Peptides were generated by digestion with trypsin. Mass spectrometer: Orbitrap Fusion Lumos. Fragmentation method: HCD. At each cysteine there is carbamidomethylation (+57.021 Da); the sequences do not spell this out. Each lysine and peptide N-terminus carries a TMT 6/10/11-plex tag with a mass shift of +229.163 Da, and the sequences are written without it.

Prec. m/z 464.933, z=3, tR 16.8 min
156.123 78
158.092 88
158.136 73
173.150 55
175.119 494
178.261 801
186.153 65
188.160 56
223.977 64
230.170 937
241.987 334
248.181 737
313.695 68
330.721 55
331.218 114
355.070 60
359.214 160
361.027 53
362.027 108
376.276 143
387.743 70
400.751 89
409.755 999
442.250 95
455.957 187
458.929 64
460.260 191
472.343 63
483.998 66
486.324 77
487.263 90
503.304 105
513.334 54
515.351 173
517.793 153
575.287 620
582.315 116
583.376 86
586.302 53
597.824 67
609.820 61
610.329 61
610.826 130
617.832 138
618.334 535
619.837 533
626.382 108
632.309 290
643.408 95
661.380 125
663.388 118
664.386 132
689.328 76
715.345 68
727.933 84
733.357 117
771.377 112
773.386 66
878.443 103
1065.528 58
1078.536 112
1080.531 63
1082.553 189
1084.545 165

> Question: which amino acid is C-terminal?
Arginine (R).

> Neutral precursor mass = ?
1391.777 Da, the result of (m/z minus 1.00728) times 3.

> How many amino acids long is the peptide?
Residue count: 8.

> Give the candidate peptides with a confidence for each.
1. ETDGTQKR [99%]

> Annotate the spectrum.
y1+	175.119
y3++	330.721
y5++	409.755
y7++	517.793
b1+	359.214
b2+	460.260
b3+	575.287
b4+	632.309
b5+	733.357
y1-NH3+	158.092
y2-NH3+	515.351
y3-NH3+	643.408
y5-H2O++	400.751
b2-H2O+	442.250
b5-H2O+	715.345
a1+	331.218
prec-H2O+++	458.929
cleaved tag	230.170